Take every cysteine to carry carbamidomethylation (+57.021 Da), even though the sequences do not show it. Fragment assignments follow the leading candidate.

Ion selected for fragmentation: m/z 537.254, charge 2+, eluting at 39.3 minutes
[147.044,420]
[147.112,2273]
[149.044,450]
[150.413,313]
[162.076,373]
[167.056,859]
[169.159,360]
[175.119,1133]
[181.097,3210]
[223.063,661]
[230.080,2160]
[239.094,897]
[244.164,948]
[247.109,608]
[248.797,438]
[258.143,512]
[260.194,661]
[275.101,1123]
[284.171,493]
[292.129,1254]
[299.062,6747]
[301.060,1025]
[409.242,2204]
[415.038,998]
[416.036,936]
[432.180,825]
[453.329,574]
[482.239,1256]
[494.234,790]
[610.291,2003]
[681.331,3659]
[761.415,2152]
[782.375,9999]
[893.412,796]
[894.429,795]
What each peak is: 175.119 y1, 275.101 b2-NH3, 292.129 b2, 482.239 y4, 610.291 y5, 681.331 y6, 782.375 y7, 893.412 y8-NH3
ID: YQTAQGSYR (very strong, 99%)
Mods: none
Formula: C46H68N14O16
Theoretical neutral mass: 1072.4938 Da
Share of listed intensity explained: 39%
Species: Bdellovibrio bacteriovorus

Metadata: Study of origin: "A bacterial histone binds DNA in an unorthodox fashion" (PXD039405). Sample conditions: organism: Bdellovibrio bacteriovorus; material: cells; extract: whole cell extract; method: Q Exactive, HCD, 120 min gradient. Peptides were generated by digestion with trypsin. How were the ions fragmented? By HCD.